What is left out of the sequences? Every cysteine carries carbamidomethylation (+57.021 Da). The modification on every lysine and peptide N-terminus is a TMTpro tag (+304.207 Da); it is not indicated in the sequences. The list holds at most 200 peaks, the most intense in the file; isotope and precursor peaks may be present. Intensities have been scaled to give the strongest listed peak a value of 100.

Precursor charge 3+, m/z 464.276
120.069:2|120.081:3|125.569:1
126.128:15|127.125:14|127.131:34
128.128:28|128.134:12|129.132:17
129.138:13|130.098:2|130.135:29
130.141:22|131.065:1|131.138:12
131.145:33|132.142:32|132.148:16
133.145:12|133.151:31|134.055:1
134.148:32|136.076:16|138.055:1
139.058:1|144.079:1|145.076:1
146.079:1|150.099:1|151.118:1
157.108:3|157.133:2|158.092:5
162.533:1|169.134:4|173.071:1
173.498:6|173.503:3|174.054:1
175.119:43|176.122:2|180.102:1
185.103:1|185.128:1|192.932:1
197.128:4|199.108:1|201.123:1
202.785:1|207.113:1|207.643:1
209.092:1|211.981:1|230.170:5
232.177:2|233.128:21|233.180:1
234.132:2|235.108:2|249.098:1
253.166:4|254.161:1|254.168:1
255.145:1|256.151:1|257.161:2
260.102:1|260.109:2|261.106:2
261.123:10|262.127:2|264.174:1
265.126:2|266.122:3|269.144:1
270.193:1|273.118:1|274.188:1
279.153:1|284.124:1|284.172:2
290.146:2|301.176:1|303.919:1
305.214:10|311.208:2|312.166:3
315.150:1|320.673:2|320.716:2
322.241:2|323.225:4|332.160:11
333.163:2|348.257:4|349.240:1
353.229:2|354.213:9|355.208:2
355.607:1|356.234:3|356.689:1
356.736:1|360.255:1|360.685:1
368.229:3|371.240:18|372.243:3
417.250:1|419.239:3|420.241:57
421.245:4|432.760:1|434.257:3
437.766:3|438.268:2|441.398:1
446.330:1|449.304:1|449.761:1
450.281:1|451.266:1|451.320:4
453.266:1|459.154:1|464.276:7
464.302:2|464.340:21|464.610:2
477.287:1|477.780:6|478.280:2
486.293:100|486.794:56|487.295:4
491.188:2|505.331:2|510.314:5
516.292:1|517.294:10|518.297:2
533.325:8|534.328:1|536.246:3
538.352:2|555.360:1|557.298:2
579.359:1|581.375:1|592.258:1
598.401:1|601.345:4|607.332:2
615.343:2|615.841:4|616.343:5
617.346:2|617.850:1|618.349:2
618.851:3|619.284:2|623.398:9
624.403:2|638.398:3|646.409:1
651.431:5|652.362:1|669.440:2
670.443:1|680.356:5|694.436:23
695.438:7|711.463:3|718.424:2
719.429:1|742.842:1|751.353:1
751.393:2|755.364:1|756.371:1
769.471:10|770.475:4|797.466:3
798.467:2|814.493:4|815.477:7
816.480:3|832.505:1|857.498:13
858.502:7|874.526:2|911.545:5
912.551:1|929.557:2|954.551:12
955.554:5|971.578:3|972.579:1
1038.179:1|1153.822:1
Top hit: DPYALRPVR
Estimated confidence: 0.99
Other possibilities: none found
Formula: C57[13C]7H104N16[15N]2O16
Explained intensity: 77%
Cleavages seen: 8 of 8
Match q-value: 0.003
Protein's organism: Rattus norvegicus
Precursor neutral mass: 1389.806 Da
Fragment annotation: 486.293 = y8 2+, 420.241 = b1, 486.794 = y8 2+ iso1, 175.119 = y1, 127.131 = tag reporter, 131.145 = tag reporter, 132.142 = tag reporter, 134.148 = tag reporter, 133.151 = tag reporter, 130.135 = tag reporter, 128.128 = tag reporter, 694.436 = y6-NH3, 130.141 = tag reporter, 233.128 = PY-CO internal, 371.240 = y3, 129.132 = tag reporter, 136.076 = Y immonium, 132.148 = tag reporter, 126.128 = tag reporter, 127.125 = tag reporter, 129.138 = tag reporter, 857.498 = y7-NH3, 131.138 = tag reporter, 128.134 = tag reporter, 954.551 = y8-NH3, 133.145 = tag reporter, 332.160 = PYA internal, 261.123 = PY internal, 517.294 = b2, 305.214 = intact tag, 354.213 = y3-NH3, 623.398 = y5-NH3, 464.276 = parent 3+, 858.502 = y7-NH3 iso1, 695.438 = y6-NH3 iso1, 477.780 = y8-NH3 2+, 158.092 = y1-NH3, 955.554 = y8-NH3 iso1, 680.356 = b3, 510.314 = y4-NH3, 487.295 = y8 2+ iso2, 601.345 = PYALR internal, 169.134 = PV-CO internal, 421.245 = b1 iso1, 197.128 = PV internal, 971.578 = y8, 437.766 = y7 2+, 157.108 = y1-H2O, 711.463 = y6, 372.243 = y3 iso1, 356.234 = y6 2+, 874.526 = y7, 234.132 = PY-CO internal iso1, 333.163 = PYA internal iso1, 320.716 = y5 2+, 518.297 = b2 iso1, 751.393 = b4, 478.280 = y8-NH3 2+ iso1, 464.610 = parent 3+ iso1, 257.161 = y2-NH3, 235.108 = YA internal, 353.229 = y3-H2O, 157.133 = AL-CO internal, 262.127 = PY internal iso1, 438.268 = y7 2+ iso1, 624.403 = y5-NH3 iso1, 176.122 = y1 iso1, 972.579 = y8 iso1, 652.362 = a3, 207.113 = YA-CO internal, 356.736 = y6 2+ iso1, 254.161 = RP internal, 185.128 = AL internal, 270.193 = LR internal, 274.188 = y2, 264.174 = y4 2+

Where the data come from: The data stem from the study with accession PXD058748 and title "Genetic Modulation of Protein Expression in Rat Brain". The sample under study is from Rattus norvegicus. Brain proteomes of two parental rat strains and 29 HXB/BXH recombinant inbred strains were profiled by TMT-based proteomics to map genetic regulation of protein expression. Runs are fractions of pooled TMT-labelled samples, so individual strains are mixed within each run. The peptides come from proteins digested with trypsin. Mass spectrometer Orbitrap Fusion, fragmentation HCD.